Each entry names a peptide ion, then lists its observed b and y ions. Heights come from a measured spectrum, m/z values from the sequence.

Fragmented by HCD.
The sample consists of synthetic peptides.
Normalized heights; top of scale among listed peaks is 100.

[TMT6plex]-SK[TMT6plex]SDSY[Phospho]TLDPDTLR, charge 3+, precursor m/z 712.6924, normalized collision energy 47
175.119 65 (y1)
288.203 9 (y2)
301.169 1 (y5²⁺)
317.202 10 (b1)
337.734 3 (b2²⁺)
381.250 2 (b3²⁺)
389.251 71 (y3)
438.763 43 (b4²⁺)
482.279 13 (b5²⁺)
504.278 4 (y4)
601.330 100 (y5)
603.794 5 (b6²⁺)
654.318 2 (b7²⁺)
710.860 1 (b8²⁺)
716.357 2 (y6)
768.373 5 (b9²⁺)
876.519 3 (b4)

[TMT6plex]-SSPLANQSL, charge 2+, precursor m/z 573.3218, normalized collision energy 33
132.102 10 (y1)
219.134 23 (y2)
317.202 5 (b1)
347.193 6 (y3)
404.234 23 (b2)
461.235 2 (y4)
501.287 4 (b3)
614.371 100 (b4)
685.408 94 (b5)
799.451 41 (b6)
927.510 14 (b7)

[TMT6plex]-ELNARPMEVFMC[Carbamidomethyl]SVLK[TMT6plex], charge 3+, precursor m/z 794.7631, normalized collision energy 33
359.213 12 (b1)
376.276 50 (y1)
407.243 25 (b5²⁺)
489.360 44 (y2)
585.811 25 (b8²⁺)
588.428 19 (y3)
635.345 25 (b9²⁺)
675.460 25 (y4)
708.879 31 (b10²⁺)
774.399 25 (b11²⁺)
835.491 25 (y5)
854.415 19 (b12²⁺)
897.931 38 (b13²⁺)
947.465 31 (b14²⁺)
955.996 12 (y14²⁺)
966.531 19 (y6)
1004.007 12 (b15²⁺)
1012.538 12 (y15²⁺)
1113.600 100 (y7)
1212.668 6 (y8)
1569.804 6 (y11)

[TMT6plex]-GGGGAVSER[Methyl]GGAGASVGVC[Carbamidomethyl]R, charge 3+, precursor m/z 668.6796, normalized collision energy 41
175.119 68 (y1)
287.192 11 (b1)
335.150 15 (y2)
458.256 25 (b4)
491.239 25 (y4)
507.780 11 (b9²⁺)
529.293 95 (b5)
580.801 37 (y12²⁺)
590.308 11 (y5)
628.362 43 (b6)
628.831 18 (b13²⁺)
664.349 36 (b14²⁺)
677.340 26 (y6)
707.865 79 (b15²⁺)
715.394 24 (b7)
757.400 33 (b16²⁺)
785.910 100 (b17²⁺)
805.398 49 (y8)
835.445 14 (b18²⁺)
844.436 39 (b8)
859.424 13 (y19²⁺)
915.460 37 (b19²⁺)
933.457 30 (y10)
990.479 85 (y11)

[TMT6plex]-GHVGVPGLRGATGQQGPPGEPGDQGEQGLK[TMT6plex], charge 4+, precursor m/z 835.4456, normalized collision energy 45
212.629 4 (b2²⁺)
262.163 4 (b3²⁺)
287.192 26 (b1)
290.674 20 (b4²⁺)
340.208 8 (b5²⁺)
376.276 100 (y1)
417.245 4 (b7²⁺)
424.251 74 (b2)
489.360 31 (y2)
523.319 37 (b3)
546.381 88 (y3)
551.838 3 (b9²⁺)
580.340 78 (b4)
629.335 10 (y10²⁺)
666.391 4 (b12²⁺)
674.440 39 (y4)
679.409 65 (b5)
694.902 17 (b13²⁺)
758.931 43 (b14²⁺)
803.482 10 (y5)
822.960 24 (b15²⁺)
851.471 51 (b16²⁺)
860.504 37 (y6)
899.997 4 (b17²⁺)
946.567 5 (b8)
977.034 5 (b19²⁺)
988.562 13 (y7)
1041.556 10 (b20²⁺)
1103.589 6 (y8)
1160.611 7 (y9)
1257.664 22 (y10)
1388.796 4 (b13)

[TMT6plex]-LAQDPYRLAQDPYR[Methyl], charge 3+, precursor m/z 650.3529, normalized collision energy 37
189.135 25 (y1)
343.254 12 (b1)
414.291 8 (b2)
449.251 100 (y3)
537.301 2 (b7²⁺)
542.350 8 (b3)
564.278 1 (y4)
629.361 2 (b9²⁺)
646.841 42 (y10²⁺)
657.377 100 (b4)
692.336 2 (y5)
693.391 2 (b10²⁺)
750.904 24 (b11²⁺)
754.430 1 (b5)
763.373 4 (y6)
799.430 1 (b12²⁺)
803.902 1 (y13²⁺)
876.457 4 (y7)
917.493 1 (b6)

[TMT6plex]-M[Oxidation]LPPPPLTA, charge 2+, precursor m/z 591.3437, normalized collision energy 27
191.103 100 (y2)
401.239 8 (y4)
490.290 100 (b2)
498.292 32 (y5)
587.342 45 (b3)
595.345 5 (y6)
684.395 11 (b4)
692.398 16 (y7)
991.585 68 (b7)

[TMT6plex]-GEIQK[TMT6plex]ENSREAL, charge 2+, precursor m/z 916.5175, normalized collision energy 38
287.192 23 (b1)
416.234 100 (b2)
488.283 31 (y4)
529.318 26 (b3)
572.342 22 (b6²⁺)
575.315 32 (y5)
588.333 12 (y8²⁺)
629.364 23 (b7²⁺)
657.377 31 (b4)
672.880 21 (b8²⁺)
689.358 79 (y6)
708.904 45 (y10²⁺)
750.930 62 (b9²⁺)
773.425 15 (y11²⁺)
815.452 71 (b10²⁺)
818.400 33 (y7)
850.970 69 (b11²⁺)
1014.635 26 (b5)
1143.677 36 (b6)
1175.658 16 (y8)
1303.717 35 (y9)
1416.801 22 (y10)

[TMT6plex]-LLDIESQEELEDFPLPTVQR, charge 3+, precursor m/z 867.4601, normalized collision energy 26
175.119 5 (y1)
300.677 5 (y5²⁺)
303.178 7 (y2)
343.254 3 (b1)
402.246 5 (y3)
405.745 6 (y7²⁺)
456.338 4 (b2)
479.279 8 (y8²⁺)
571.365 8 (b3)
600.346 46 (y5)
684.449 14 (b4)
713.430 6 (y6)
810.483 100 (y7)
813.492 35 (b5)
900.524 13 (b6)
957.552 19 (y8)
1028.583 19 (b7)
1072.579 21 (y9)
1157.625 15 (b8)
1201.621 16 (y10)
1286.668 26 (b9)
1314.705 6 (y11)
1399.752 6 (b10)
1572.790 2 (y13)
1643.821 6 (b12)
1790.890 3 (b13)